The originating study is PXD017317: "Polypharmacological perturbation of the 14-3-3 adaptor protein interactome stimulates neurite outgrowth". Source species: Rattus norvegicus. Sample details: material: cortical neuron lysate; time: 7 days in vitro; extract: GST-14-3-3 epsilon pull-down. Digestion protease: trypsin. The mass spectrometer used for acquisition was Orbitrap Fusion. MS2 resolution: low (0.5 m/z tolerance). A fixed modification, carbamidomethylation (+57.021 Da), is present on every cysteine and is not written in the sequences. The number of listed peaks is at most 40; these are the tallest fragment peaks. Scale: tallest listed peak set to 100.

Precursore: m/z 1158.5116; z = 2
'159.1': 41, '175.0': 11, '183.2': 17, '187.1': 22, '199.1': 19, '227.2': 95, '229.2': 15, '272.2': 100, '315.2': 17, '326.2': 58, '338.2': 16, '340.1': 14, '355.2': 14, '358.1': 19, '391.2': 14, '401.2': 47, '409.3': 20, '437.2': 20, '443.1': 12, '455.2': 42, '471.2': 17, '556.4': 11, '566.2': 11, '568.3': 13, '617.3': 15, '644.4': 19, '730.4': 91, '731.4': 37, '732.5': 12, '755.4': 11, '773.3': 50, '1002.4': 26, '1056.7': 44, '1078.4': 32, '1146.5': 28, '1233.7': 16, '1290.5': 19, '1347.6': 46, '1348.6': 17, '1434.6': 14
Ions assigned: {"175.0": "y(1)", "272.2": "y(2)", "401.2": "y(3)", "644.4": "y(6)", "773.3": "y(7)", "1002.4": "y(10)", "1146.5": "y(12)", "1233.7": "y(13)", "617.3": "y(13)++", "1290.5": "y(14)", "1347.6": "y(15)", "1434.6": "y(16)", "187.1": "b(2)", "315.2": "b(3)", "755.4": "y(7)-H2O", "1056.7": "y(22)-H2O++", "159.1": "a(2)", "1348.6": "y(15) 13C"}
Possible sequences:
1. SVQPEVELSGGSGSGGDEGADEPR | 0.99
Modified residues: none | Calculated monoisotopic mass: 2315.0149 Da | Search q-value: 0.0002 | Species: Rattus norvegicus | Neutral mass: 2315.009 Da